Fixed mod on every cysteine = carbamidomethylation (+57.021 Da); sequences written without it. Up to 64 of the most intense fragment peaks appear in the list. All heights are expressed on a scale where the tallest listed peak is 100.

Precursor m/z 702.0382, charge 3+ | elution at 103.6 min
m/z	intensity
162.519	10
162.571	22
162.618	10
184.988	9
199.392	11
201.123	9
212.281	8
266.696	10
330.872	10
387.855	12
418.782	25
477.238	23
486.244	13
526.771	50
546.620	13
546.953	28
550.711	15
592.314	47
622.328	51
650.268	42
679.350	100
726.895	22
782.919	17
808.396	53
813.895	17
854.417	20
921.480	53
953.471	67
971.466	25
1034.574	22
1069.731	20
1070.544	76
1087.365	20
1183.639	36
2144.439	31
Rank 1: N(deam)SDRTPLVSVLLEGPPHSGK (strong)
Mass error: -1.5 ppm
Intensity explained: 62%
Backbone bonds with an ion: 6 of 19
Source protein: Vesicle-fusing ATPase (nsfa, A0A6P6JLX3)
Precursor neutral mass: 2103.093 Da
Order taken from the database: N1-S9, P15-K20
Matched peaks:
162.519	10	unassigned
162.571	22	unassigned
162.618	10	unassigned
184.988	9	unassigned
199.392	11	unassigned
201.123	9	unassigned
212.281	8	unassigned
266.696	10	unassigned
330.872	10	unassigned
387.855	12	unassigned
418.782	25	unassigned
477.238	23	b9-H2O^2+
486.244	13	b9^2+
526.771	50	b10-H2O^2+
546.620	13	unassigned
546.953	28	unassigned
550.711	15	unassigned
592.314	47	b11^2+
622.328	51	y6
650.268	42	unassigned
679.350	100	y7
726.895	22	unassigned
782.919	17	unassigned
808.396	53	y8
813.895	17	unassigned
854.417	20	unassigned
921.480	53	y9
953.471	67	b9-H2O
971.466	25	b9
1034.574	22	y10
1069.731	20	unassigned
1070.544	76	b10
1087.365	20	unassigned
1183.639	36	b11
2144.439	31	unassigned

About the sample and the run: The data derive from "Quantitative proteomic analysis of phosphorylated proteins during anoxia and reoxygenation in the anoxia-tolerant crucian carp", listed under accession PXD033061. The sample originates from Carassius carassius. Experimental condition: material: brain; extract: phosphopeptides (TiO2 enrichment). Proteins were proteolysed with trypsin. Spectra from Q Exactive.